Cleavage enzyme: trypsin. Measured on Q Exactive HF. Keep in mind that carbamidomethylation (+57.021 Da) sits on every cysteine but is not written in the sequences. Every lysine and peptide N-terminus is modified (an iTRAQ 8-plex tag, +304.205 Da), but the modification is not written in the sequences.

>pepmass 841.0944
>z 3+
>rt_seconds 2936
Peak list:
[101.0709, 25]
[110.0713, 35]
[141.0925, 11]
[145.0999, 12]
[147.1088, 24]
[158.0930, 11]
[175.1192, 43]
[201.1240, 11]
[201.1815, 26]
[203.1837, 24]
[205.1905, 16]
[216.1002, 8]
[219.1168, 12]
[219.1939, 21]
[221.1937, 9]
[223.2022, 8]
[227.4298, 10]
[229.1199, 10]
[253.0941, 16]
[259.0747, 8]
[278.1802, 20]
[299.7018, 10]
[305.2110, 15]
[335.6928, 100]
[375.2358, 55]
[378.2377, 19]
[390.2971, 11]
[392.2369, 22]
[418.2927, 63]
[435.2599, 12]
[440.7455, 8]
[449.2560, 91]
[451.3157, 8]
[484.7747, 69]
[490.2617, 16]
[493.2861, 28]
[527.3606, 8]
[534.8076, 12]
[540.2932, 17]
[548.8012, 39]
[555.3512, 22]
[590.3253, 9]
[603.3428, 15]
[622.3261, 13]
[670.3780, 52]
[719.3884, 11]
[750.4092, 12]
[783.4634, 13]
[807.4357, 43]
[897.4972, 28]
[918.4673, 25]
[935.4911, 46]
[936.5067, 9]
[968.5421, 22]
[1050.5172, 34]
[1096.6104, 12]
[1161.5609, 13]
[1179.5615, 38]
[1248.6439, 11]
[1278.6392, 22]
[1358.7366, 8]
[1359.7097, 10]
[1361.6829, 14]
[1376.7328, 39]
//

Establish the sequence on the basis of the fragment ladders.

Precursor m/z = 841.0944, charge = 3+, neutral mass = 2520.261 Da.

y ladder, read from the C-terminal end, beginning with water plus a proton (19.018):
y1 175.1192: +156.1014 = R
y3 375.2358: +200.1166 = a gap that could be L/I + S, or T + V
y4 490.2617: +115.0259 = D
y5 603.3428: +113.0811 = L/I
y6 750.4092: +147.0664 = F
y7 807.4357: +57.0265 = G
y8 935.4911: +128.0554 = Q
y9 1050.5172: +115.0261 = D
y10 1179.5615: +129.0443 = E
y11 1278.6392: +99.0777 = V
Gap from the last y ion to MH+: 1242.63 = an unresolved gap

b-ion series, N-terminus onward, starting at 1.007 (a proton):
b1 418.2927: +417.2854 = L/I with the terminal +304.21
b2 555.3512: +137.0585 = H
b3 670.3780: +115.0268 = D
b4 783.4634: +113.0854 = L/I
b5 897.4972: +114.0338 = N
b6 968.5421: +71.0449 = A
b7 1096.6104: +128.0683 = Q

From b 1096.6104, y 1278.6392 and the neutral mass: 147.03 = M(+15.99)

What the steps support is LHDLNAQM(ox)VEDQGFLD{200.1166}R; they leave the rest open. Leu and Ile weigh the same, so both are written L.

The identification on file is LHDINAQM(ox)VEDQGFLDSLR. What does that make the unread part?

Gap 200.1166 -> SL (200.116)
Whole peptide: calculated 2520.259 Da, measured 2520.261.

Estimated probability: 0.99
Matched peaks: 175.1192 y1, 375.2358 y3, 490.2617 y4, 603.3428 y5, 750.4092 y6, 807.4357 y7, 935.4911 y8, 1050.5172 y9, 1179.5615 y10, 1278.6392 y11, 418.2927 b1, 555.3512 b2, 278.1802 b2 2+, 670.3780 b3, 335.6928 b3 2+, 783.4634 b4, 392.2369 b4 2+, 897.4972 b5, 449.2560 b5 2+, 968.5421 b6, 484.7747 b6 2+, 1096.6104 b7, 548.8012 b7 2+, 622.3261 b8 2+, 158.0930 y1-NH3, 918.4673 y8-NH3, 1161.5609 y10-H2O, 440.7455 b5-NH3 2+, 540.2932 b7-NH3 2+, 390.2971 a1, 527.3606 a2, 201.1240 SL internal, 253.0941 HD internal, 101.0709 immonium Q, 110.0713 immonium H, 305.2110 tag ion